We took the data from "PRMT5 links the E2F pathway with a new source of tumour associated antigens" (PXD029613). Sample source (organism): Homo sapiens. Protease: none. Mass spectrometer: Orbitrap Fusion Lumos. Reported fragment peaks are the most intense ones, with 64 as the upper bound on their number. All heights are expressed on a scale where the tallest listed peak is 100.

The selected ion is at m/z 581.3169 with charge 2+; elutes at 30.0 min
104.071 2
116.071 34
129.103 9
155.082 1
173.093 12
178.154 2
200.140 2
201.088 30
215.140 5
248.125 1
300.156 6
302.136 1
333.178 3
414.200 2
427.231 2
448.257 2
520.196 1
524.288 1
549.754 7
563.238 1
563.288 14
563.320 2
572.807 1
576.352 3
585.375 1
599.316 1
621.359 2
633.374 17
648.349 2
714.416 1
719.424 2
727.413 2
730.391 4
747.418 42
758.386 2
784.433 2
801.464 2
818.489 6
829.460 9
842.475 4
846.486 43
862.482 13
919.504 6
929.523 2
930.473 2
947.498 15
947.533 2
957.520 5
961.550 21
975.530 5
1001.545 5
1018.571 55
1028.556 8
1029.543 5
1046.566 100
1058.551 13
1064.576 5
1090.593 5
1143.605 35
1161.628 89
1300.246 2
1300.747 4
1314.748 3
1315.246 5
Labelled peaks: 116.071 is y(1), 215.140 is y(2), 563.320 is y(5), 862.482 is y(8), 961.550 is y(9), 1090.593 is y(10), 201.088 is b(2), 300.156 is b(3), 414.200 is b(4), 599.316 is b(6), 727.413 is b(7), 784.433 is b(8), 947.498 is b(9), 1046.566 is b(10), 930.473 is b(9)-NH3, 1028.556 is b(10)-H2O, 1029.543 is b(10)-NH3, 173.093 is a(2), 919.504 is a(9), 1018.571 is a(10), 572.807 is parent-NH3^2+, 1161.628 is parent, 448.257 is KGYV internal
Leading candidate: AEVNGKKGYVP
Assignment confidence: 0.99
Mods: none
Formula: C52H84N14O16
Calculated monoisotopic mass: 1160.6190 Da
Error: +0.2 ppm
Cleavages seen: 9 of 10
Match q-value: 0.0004
Protein's organism: Homo sapiens
Residues whose order the peaks leave open: G5-K6